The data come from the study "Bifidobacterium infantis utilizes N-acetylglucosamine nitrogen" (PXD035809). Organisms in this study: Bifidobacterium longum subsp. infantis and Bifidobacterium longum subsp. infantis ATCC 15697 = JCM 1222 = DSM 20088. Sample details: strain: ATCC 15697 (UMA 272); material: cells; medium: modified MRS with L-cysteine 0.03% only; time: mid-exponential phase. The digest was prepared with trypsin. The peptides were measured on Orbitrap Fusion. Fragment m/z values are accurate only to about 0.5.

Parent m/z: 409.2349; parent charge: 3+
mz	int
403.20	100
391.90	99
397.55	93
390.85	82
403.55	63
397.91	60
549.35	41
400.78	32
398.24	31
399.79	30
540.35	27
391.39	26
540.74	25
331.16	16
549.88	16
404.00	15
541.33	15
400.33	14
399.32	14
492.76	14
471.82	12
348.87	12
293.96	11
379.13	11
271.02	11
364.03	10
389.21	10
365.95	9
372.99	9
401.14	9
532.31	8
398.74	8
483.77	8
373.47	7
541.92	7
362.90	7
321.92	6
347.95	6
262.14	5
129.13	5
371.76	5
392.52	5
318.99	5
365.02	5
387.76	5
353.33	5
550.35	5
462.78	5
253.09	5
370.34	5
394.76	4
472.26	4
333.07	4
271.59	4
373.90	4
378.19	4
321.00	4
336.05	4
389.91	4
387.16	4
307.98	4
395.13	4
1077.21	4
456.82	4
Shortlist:
1. KLGATVDKEHK (99%)
Mods: none
Elemental formula: C53H92N16O17
Matched intensity: 23%
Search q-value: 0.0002
Source protein: UDP-N-acetylglucosamine 1-carboxyvinyltransferase (murA, B7GNM3)
Residues: 141-151
Protein's organism: Bifidobacterium longum
Peak assignments: y6^2 378.19, y9^2 492.76, y10^2 549.35, b4 370.34, b9^2 471.82, y1-H2O 129.13, y3-H2O 395.13, b8-H2O^2 398.24, y4^2 or a3 271.02, b10^2 or y10-H2O^2 540.35, precursor-H2O^3 403.20